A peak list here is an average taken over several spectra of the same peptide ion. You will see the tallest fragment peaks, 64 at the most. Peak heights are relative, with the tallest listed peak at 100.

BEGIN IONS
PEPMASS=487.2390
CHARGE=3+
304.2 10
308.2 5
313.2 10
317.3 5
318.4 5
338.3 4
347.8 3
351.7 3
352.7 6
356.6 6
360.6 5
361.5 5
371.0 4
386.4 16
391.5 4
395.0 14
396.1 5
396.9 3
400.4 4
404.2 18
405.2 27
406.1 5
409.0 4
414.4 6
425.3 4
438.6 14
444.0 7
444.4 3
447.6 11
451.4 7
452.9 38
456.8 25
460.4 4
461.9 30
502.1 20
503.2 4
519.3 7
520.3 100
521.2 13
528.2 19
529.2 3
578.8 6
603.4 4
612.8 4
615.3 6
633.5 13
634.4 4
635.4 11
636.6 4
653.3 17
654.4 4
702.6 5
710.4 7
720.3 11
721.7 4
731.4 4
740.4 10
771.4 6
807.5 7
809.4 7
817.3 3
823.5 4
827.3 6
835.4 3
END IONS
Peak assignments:
y2: 304.2
y3: 405.2
y4: 520.3
y5: 633.5
y6: 720.3
y7: 807.5
y7^2: 404.2
b3: 338.3
b6: 653.3
b7: 740.4
b10^2: 528.2
b6-H2O: 635.4
b9-H2O^2: 461.9
y3+i: 406.1
y4+i: 521.2
y5+i: 634.4
b6-H2O+i: 636.6
b6+i: 654.4
Candidate: SLHESVSSLDTER, probability 0.99
Calculated monoisotopic mass: 1458.6951 Da
Share of listed intensity explained: 48%
Source protein: Structural maintenance of chromosomes protein 1 (psm1, O94383)
Residues: 431-443
Order not shown by the fragments: S1-H3, E4-V6, E12-R13

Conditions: This one is from Schizosaccharomyces pombe. MS/MS fragmentation: CID. Fragment masses are of low resolution, good to about 0.5 m/z.